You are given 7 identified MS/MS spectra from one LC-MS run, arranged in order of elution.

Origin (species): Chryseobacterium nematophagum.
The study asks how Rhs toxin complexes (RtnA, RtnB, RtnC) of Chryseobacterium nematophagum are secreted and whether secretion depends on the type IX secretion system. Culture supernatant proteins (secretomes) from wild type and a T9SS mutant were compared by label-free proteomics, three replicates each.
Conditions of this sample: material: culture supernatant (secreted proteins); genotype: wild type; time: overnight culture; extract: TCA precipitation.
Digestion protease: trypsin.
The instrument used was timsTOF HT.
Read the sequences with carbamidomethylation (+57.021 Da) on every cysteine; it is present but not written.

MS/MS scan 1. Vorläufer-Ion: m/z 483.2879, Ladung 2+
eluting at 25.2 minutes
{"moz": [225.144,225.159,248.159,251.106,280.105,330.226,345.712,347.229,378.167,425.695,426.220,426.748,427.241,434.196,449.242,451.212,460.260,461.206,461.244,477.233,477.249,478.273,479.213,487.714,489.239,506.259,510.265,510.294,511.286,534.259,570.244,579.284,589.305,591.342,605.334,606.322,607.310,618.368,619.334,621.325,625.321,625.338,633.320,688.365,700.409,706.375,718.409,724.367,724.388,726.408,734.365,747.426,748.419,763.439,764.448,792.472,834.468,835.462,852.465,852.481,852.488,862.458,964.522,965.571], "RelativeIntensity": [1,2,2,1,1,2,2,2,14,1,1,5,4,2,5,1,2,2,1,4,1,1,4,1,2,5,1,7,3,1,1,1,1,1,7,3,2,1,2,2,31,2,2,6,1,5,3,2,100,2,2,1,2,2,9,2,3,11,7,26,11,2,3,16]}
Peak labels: y6 = 724.388, y5 = 625.321, y7 = 852.481, prec = 965.571, internal VDY = 378.167, y7-NH3 = 835.462, y4 = 510.294, y6-H2O = 706.375, y7²⁺ = 426.748, internal KVDY = 506.259, internal DYVT = 479.213, internal VDYV = 477.233, y7-H2O = 834.468, b6 = 718.409, y3 = 347.229, b2-NH3 = 225.159, b5 = 619.334, y5-H2O = 607.310, y2 = 248.159, b6-H2O = 700.409
Putative IDs:
1. LKVDYVTK, 0.99
Formula: C45H76N10O13

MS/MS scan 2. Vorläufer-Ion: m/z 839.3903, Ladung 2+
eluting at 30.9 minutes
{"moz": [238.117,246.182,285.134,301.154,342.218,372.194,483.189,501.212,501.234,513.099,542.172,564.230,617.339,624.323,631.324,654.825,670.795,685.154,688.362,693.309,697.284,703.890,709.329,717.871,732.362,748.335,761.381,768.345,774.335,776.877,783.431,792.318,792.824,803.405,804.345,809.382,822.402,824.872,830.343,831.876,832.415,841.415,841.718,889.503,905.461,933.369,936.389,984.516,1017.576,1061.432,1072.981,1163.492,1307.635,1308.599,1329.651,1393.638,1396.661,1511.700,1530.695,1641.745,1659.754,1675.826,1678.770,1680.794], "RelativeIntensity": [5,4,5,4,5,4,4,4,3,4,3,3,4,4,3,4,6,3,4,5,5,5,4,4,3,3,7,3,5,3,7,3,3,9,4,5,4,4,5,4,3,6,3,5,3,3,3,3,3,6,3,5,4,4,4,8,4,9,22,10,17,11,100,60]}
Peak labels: y13 = 1530.695, y7 = 803.405, y12 = 1393.638, b9 = 1061.432, b2 = 285.134, y5 = 617.339, b4 = 501.212
Putative IDs:
1. FHSECITGEVFHSK, 0.90
Formula: C74H108N20O23S

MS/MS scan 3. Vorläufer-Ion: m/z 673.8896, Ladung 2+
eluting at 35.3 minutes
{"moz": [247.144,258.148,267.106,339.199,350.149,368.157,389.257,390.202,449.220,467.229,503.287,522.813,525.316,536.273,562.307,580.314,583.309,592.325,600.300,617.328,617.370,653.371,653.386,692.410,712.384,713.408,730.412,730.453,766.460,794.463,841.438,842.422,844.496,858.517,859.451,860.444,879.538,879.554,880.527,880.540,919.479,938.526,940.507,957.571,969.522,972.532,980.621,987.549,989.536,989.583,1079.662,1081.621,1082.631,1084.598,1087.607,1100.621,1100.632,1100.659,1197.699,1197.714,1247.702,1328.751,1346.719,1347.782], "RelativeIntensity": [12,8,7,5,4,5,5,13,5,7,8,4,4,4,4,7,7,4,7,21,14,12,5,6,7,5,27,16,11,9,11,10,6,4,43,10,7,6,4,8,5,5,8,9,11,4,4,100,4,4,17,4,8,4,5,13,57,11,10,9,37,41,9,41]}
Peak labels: y8 = 987.549, y9 = 1100.632, y7 = 859.451, y10 = 1247.702, y6 = 730.412, y5 = 617.328, b6 = 730.453, b5 = 617.370, y3 = 390.202, b2 = 247.144, y7-H2O = 841.438, y7-NH3 = 842.422, b8 = 957.571, y9-H2O = 1082.631, y2-H2O = 258.148, y4 = 503.287, y5-NH3 = 600.300, b7 = 844.496, internal FIK = 389.257, b10-NH3²⁺ = 592.325
Putative IDs:
1. VFIKELNLNEK, 0.99
Formula: C62H103N15O18

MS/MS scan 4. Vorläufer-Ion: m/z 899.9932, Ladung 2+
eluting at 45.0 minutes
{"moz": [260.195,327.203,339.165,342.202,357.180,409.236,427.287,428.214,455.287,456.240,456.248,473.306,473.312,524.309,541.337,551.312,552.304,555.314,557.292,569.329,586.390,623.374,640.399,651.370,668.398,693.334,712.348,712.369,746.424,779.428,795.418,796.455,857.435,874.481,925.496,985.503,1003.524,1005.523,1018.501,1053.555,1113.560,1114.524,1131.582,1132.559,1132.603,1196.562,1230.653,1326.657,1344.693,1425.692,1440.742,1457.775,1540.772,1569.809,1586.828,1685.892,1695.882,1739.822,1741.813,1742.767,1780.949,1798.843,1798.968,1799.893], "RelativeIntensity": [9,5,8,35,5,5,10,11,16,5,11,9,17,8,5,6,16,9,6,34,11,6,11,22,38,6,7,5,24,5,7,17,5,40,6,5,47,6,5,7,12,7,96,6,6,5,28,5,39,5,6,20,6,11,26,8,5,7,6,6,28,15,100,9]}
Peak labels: prec = 1798.968, y9 = 1131.582, y8 = 1003.524, y7 = 874.481, y11 = 1344.693, b6 = 668.398, b3 = 342.202, b5 = 569.329, y10 = 1230.653, y13 = 1586.828, y6 = 746.424, b6-NH3 = 651.370, y12 = 1457.775, b7 = 796.455, b4 = 455.287, b5-NH3 = 552.304, y9-H2O = 1113.560, internal VELN = 456.248, a6 = 640.399, y13-NH3 = 1569.809, y5 = 586.390, y4 = 473.306, y2 = 260.195, y14 = 1685.892, b9 = 1053.555, b5-H2O = 551.312, y9-H2O²⁺ = 557.292, b8 = 925.496, internal LNV = 327.203, b10-NH3 = 1196.562, b11 = 1326.657, b7-NH3 = 779.428, y8-H2O = 985.503, a5 = 541.337
Putative IDs:
1. LVELNVQEQCINVIK, 0.99
Formula: C78H135N21O25S

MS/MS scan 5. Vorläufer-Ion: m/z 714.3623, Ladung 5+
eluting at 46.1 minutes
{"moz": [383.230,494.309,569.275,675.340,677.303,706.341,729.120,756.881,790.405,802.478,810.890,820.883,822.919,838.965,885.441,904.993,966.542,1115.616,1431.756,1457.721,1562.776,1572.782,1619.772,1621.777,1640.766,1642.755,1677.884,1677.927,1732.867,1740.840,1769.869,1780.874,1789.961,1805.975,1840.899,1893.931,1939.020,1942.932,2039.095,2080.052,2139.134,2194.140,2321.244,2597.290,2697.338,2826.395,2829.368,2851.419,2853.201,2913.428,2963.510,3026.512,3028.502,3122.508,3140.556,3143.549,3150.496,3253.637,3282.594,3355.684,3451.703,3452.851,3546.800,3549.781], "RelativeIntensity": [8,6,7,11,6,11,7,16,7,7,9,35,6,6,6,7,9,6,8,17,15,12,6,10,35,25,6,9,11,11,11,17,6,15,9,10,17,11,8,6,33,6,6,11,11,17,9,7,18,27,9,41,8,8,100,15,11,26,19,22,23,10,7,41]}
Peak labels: y27 = 3140.556, y26 = 3026.512, y25 = 2913.428, y28 = 3253.637, y30-NH3 = 3451.703, y15 = 1780.874, y24 = 2826.395, y23 = 2697.338, y5 = 706.341, y20 = 2321.244, y18 = 2080.052
Putative IDs:
1. VNTINLSETCDKISVIHEIGHALGM[+15.9949]IHEHQR, 0.90
Formula: C151H247N47O49S2

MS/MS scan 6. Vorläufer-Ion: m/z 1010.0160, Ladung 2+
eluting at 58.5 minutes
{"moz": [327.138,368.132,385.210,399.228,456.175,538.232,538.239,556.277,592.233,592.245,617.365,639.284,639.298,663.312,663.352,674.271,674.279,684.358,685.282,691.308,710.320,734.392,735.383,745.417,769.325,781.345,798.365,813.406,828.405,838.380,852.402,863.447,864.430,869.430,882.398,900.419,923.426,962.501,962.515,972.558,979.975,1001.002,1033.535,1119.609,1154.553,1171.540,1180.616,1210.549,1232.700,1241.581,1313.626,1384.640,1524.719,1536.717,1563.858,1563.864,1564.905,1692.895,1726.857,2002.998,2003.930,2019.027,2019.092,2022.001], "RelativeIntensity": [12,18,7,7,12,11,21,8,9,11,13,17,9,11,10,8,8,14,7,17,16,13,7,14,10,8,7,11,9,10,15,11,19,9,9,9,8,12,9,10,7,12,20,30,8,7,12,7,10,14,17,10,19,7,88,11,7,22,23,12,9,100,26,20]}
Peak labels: prec = 2019.027, y13 = 1563.858, y9 = 1119.609, b14-H2O = 1726.857, y14 = 1692.895, y6 = 745.417, y5 = 617.365, b2 = 327.138, prec-H2O²⁺ = 1001.002, b3 = 456.175, b6-H2O = 769.325, y10 = 1232.700, b11-H2O = 1384.640, y8 = 972.558, b7-H2O = 882.398, b7 = 900.419
Putative IDs:
1. YYEPSFIFNIQTQLQK, 0.90
Formula: C96H139N21O27
Looks chimeric with: NDAYQVFFAVEANGAFVR, 2+, precursor 1009.49. Ions: b5 = 592.233, b6 = 691.308, y7 = 734.392, y9 = 962.501, y11 = 1180.616

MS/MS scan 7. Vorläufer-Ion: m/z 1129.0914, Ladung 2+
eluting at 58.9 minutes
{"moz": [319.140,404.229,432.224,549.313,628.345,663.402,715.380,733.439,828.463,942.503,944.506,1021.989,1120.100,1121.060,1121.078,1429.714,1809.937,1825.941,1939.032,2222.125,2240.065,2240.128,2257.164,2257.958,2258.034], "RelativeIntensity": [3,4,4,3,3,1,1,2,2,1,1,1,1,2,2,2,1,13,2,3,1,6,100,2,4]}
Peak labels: prec = 2257.164, y17 = 1825.941, a4 = 404.229, b4 = 432.224, y4 = 549.313, b3 = 319.140, b6 = 628.345, y13 = 1429.714, b8 = 828.463, y6 = 733.439, y18 = 1939.032, b9 = 942.503, b7 = 715.380
Putative IDs:
1. FGNIPVSLNSGSTSYAINLFR, 0.90
Formula: C102H157N27O31